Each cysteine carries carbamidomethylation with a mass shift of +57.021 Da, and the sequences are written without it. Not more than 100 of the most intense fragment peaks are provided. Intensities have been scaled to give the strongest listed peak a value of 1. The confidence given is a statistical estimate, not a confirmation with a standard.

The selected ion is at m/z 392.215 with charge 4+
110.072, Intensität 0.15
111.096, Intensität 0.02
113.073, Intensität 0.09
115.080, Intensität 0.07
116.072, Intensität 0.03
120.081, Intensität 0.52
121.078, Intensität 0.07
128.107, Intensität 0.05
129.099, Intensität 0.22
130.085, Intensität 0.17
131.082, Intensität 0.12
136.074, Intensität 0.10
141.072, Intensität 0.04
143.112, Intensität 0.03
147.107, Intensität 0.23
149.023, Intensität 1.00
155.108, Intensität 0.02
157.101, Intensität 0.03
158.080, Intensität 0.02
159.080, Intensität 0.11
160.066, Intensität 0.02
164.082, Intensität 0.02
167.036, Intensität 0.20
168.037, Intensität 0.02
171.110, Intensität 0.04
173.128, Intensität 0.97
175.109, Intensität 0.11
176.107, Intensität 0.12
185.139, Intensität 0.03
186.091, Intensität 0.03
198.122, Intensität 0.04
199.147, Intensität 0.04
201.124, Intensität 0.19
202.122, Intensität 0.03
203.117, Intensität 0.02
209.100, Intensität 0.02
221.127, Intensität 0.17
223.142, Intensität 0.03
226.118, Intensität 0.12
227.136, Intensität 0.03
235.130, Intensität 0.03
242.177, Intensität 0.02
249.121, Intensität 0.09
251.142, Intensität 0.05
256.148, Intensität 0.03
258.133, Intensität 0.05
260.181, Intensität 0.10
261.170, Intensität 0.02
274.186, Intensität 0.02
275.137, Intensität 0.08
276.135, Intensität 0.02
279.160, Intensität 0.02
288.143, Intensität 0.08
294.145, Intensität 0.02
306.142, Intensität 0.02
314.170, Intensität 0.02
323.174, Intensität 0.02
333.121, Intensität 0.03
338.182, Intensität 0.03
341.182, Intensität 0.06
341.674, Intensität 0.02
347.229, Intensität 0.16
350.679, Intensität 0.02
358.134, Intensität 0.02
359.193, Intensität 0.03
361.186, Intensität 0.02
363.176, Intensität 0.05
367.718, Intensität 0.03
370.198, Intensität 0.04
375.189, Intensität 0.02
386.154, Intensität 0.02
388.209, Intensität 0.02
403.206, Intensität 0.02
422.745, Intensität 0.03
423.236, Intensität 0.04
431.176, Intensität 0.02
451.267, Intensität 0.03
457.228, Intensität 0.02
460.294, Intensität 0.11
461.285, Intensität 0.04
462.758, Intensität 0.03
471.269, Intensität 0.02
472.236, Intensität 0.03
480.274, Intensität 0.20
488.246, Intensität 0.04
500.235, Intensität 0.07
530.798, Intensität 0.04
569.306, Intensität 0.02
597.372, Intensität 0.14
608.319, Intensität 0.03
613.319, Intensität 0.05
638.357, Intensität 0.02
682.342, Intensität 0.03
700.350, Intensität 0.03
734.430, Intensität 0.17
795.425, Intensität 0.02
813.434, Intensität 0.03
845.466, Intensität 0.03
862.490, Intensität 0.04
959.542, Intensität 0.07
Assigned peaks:
173.128  a2
120.081  F immonium
480.274  y8++
201.124  b2
734.430  y6
130.085  y1-NH3
347.229  y3
110.072  H immonium
597.372  y5
500.235  int. PQHH
959.542  y8
341.182  b4-H2O
363.176  int. PQH
613.319  int. PQHHI
530.798  y9++
488.246  b5-H2O
862.490  y7
423.236  y7-NH3++
700.350  int. PQHHIS
359.193  b4
422.745  y7-H2O++
367.718  y6++
451.267  int. HISL
338.182  int. HIS
845.466  y7-NH3
388.209  int. HHI
471.269  y8-H2O++
306.142  int. GTF
Suggested sequence: SLGTFTPQHHISLK (99%)
Monoisotopic mass: 1564.8362 Da
Share of listed intensity explained: 42%
Bond coverage: 8 of 13
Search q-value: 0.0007
Protein match: Voltage-gated potassium channel subunit beta-1 (Kcnab1, P63143)
Species: Mus musculus

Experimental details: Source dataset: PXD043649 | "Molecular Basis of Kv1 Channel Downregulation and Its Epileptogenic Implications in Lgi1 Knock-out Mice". The sample analysed here came from Mus musculus. Sample conditions: extract: anti-Kv1.2 immunoprecipitate (CHAPS-solubilised). The protein sample was treated with trypsin for digestion. Instrument: Q Exactive.